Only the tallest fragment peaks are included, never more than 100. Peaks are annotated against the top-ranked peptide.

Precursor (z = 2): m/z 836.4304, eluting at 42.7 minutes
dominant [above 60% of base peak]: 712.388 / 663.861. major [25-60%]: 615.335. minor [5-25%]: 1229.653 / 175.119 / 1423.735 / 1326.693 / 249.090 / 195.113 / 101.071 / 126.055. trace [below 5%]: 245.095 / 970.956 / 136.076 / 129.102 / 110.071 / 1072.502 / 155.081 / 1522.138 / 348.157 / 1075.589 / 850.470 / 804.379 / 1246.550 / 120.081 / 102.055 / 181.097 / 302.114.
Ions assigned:
- 175.12: y_1
- 850.47: y_8
- 1075.59: y_10
- 1229.65: y_12
- 615.34: y_12^2+
- 663.86: y_13^2+
- 712.39: y_14^2+
- 249.09: b_2
- 155.08: int PG
- 195.11: int PP
- 101.07: Imm-Q
- 136.08: Imm-Y
Match: M[+15.9949]TPPPGPQYGVGSVLR
Reliability: probable
Competing matches: none found
Modifications: oxidation on M1
Molecular formula: C74H118N20O22S
Theoretical neutral mass: 1670.8450 Da
Share of listed intensity explained: 78%
Protein: Protein piccolo (Pclo, Q9QYX7)
Protein's organism: Mus musculus

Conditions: The analysed material came from Mus musculus. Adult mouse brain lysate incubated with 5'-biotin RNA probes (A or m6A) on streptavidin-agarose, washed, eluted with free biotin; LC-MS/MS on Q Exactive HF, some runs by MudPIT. Experimental condition: material: brain lysate; extract: RNA pulldown eluate (biotin elution). Protein digestion was performed with trypsin. The instrument in this experiment was Q Exactive HF.